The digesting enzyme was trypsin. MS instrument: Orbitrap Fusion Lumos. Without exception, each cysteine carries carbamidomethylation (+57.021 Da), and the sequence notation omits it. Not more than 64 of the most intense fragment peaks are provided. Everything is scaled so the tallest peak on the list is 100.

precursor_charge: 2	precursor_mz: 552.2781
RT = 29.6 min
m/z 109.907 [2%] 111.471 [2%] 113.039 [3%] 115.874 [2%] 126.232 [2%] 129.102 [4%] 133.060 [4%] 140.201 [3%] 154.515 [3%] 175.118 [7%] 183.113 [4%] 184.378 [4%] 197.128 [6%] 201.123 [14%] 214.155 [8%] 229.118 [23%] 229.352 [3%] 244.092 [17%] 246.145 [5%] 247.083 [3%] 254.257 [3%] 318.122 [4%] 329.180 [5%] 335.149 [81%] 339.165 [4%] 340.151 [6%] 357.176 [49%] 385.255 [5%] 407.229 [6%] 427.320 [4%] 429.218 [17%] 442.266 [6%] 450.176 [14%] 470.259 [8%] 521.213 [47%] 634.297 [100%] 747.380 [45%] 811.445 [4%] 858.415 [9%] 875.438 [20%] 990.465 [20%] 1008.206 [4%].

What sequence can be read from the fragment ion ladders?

With m/z 552.2781 and charge 2+, the precursor has a neutral mass of 1102.542 Da.

We read the y series from the C-terminus, starting from water plus a proton (19.018):
y1 175.118: +156.100 = R
y2 335.149: +160.031 = C(+57.02)
y3 450.176: +115.027 = D
y4 521.213: +71.037 = A
y5 634.297: +113.084 = L/I
y6 747.380: +113.083 = L/I
y7 875.438: +128.058 = Q
y8 990.465: +115.027 = D
From the last y ion to the intact peptide (MH+): 113.08 = L/I

Reading from the N-terminal end, the b series starts at a proton (1.007):
b2 229.118: +228.111 = a mass that would fit D + L/I, or E + V, or M + P
b3 357.176: +128.058 = Q
b4 470.259: +113.083 = L/I

Assigned peptide IDQIIADCR, theoretical mass 1102.544 Da. These steps cannot tell L from I.

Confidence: near certain, 99%
Marked peaks: 175.118 -> y1; 201.123 -> a2; 229.118 -> b2; 244.092 -> int(DQ); 318.122 -> y2-NH3; 329.180 -> a3; 335.149 -> y2; 339.165 -> b3-H2O; 340.151 -> b3-NH3; 357.176 -> b3; 429.218 -> y7-H2O(2+); 442.266 -> a4; 450.176 -> y3; 470.259 -> b4; 521.213 -> y4; 634.297 -> y5; 747.380 -> y6; 858.415 -> y7-NH3; 875.438 -> y7; 990.465 -> y8